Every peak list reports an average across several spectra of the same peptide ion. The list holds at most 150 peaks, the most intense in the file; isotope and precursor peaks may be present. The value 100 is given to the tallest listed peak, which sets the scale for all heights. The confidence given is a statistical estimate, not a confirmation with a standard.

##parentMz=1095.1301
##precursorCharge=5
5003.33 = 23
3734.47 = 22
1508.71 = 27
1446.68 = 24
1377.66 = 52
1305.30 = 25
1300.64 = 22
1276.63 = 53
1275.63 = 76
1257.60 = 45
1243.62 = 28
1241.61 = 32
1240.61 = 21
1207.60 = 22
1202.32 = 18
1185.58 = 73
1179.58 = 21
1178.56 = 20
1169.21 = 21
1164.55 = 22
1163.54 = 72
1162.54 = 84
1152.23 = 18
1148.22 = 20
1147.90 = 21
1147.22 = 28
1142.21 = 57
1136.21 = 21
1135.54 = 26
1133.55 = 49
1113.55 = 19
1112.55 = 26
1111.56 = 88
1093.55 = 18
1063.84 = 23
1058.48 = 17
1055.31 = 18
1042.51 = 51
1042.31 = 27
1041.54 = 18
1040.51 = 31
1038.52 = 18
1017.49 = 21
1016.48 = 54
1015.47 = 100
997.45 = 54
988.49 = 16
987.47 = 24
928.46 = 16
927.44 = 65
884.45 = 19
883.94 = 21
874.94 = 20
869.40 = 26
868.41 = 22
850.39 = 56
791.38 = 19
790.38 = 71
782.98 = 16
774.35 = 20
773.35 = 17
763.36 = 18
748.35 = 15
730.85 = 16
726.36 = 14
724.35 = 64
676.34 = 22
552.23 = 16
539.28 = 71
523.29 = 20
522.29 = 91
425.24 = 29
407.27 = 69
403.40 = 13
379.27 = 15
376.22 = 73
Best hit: TTPPVLDSDGSFFLYSKLTVDKSRW(ox)QQGNVFSC(cam)SVMHEALHNHYTQK
Certainty: 35%
Other contenders: TTPP(ox)VLDSDGSFFLYSKLTVDKSRWQQGNVFSC(cam)SVMHEALHNHYTQK (confidence 10%); TTP(ox)PVLDSDGSFFLYSKLTVDKSRWQQGNVFSC(cam)SVMHEALHNHYTQK (confidence 10%); TTPPVLDSDGSFFLYSKLTVDKSRWQQGNVFSC(cam)SVM(ox)HEALHNHYTQK (confidence 5%)
Positional isomers that this scan does not fully resolve.
Peak annotations under the best match: 522.29: int. PPVLD, 1111.56: y9, 376.22: y3, 539.28: y4, 790.38: y6, 407.27: int. PPVL, 927.44: y7, 1377.66: y11, 1133.55: b21-H2O 2+, 1241.61: b23-NH3 2+, 1040.51: y8, 425.24: int. PVLD, 1508.71: y12, 1112.55: y9 iso1, 676.34: y5, 1240.61: y10, 523.29: int. PPVLD iso1, 791.38: y6 iso1, 1113.55: y9 iso2, 1038.52: b27 3+, 773.35: y6-NH3, 552.23: int. HNHY, 928.46: y7 iso1

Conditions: Peptide fragmentation: HCD.